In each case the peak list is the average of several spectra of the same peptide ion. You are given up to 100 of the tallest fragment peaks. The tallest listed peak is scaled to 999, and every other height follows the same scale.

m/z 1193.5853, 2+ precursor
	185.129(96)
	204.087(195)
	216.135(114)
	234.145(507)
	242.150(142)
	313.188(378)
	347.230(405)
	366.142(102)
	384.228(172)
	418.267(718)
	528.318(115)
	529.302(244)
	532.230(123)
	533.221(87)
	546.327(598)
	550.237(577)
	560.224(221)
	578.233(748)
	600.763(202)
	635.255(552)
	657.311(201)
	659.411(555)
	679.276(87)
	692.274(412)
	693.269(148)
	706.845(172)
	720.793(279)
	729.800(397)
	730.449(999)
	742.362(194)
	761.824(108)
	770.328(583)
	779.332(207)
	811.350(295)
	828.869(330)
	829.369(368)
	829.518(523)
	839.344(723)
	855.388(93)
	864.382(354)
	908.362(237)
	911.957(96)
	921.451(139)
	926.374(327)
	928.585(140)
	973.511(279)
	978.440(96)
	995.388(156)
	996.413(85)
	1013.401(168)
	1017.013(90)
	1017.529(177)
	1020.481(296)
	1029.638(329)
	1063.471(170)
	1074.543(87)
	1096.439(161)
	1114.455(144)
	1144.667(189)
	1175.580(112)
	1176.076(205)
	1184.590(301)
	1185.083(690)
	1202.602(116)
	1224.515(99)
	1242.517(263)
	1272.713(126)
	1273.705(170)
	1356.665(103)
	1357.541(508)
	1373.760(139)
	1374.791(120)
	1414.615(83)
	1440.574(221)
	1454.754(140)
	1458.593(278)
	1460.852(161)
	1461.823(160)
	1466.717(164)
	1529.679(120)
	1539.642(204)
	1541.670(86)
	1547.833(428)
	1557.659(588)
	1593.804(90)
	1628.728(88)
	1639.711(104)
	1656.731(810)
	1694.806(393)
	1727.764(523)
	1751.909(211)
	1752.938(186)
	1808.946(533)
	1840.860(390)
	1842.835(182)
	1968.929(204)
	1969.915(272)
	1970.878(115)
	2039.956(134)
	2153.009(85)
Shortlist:
  Q(pyro)QNSHGGFSSTQDTVVALQALSK [confident, 99%]
Mods: cyclisation to pyroglutamate on Q1
Formula: C101H160N30O37
Cleavages seen: 19 of 22
From protein: Pregnancy zone protein (Pzp, Q61838)
Position in protein: 1259-1281
Protein's organism: Mus musculus
Order not shown by the fragments: Q1-N3, S22-K23
Fragment annotation: 730.45 = y7, 1656.73 = b16, 578.23 = b5, 839.34 = b8, 418.27 = y4, 1185.08 = precursor-NH3 2+, 546.33 = y5, 1557.66 = b15, 770.33 = b15-H2O 2+, 550.24 = a5, 659.41 = y6, 635.26 = b6, 1808.95 = y18, 829.52 = y8, 1727.76 = b17, 1357.54 = b13, 234.15 = y2, 1547.83 = y15, 692.27 = b7, 347.23 = y3, 729.80 = b14 2+, 1840.86 = b18, 313.19 = int ALQ, 829.37 = b16 2+ 13C, 864.38 = b17 2+, 828.87 = b16 2+, 1029.64 = y10, 926.37 = b9, 1184.59 = precursor-H2O 2+, 1020.48 = b20 2+, 811.35 = a8, 720.79 = b14-H2O 2+, 973.51 = y19 2+, 1458.59 = b14, 1969.92 = b19 13C, 1242.52 = b12, 529.30 = y5-NH3, 908.36 = b9-H2O, 560.22 = b5-H2O, 1440.57 = b14-H2O, 1751.91 = y17, 779.33 = b15 2+, 1968.93 = b19, 1539.64 = b15-H2O, 1144.67 = y11, 1752.94 = y17 13C, 1017.53 = y20 2+ 13C, 384.23 = int ALQA, 1273.71 = y12 13C, 1013.40 = b10, 1096.44 = b11-H2O, 995.39 = b10-H2O, 693.27 = b7 13C, 1114.46 = b11, 242.15 = int LQ, 928.59 = y9, 1373.76 = y13, 2039.96 = b20, 1272.71 = y12, 1529.68 = a15, 528.32 = y5-H2O, 216.14 = y2-H2O, 1639.71 = b16-NH3, 1224.52 = b12-H2O, 185.13 = int AL, 855.39 = b17-H2O 2+, 1017.01 = y20 2+, 1628.73 = a16, 679.28 = b13 2+, 2153.01 = b21

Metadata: Species of origin: Mus musculus. How were the ions fragmented? By HCD.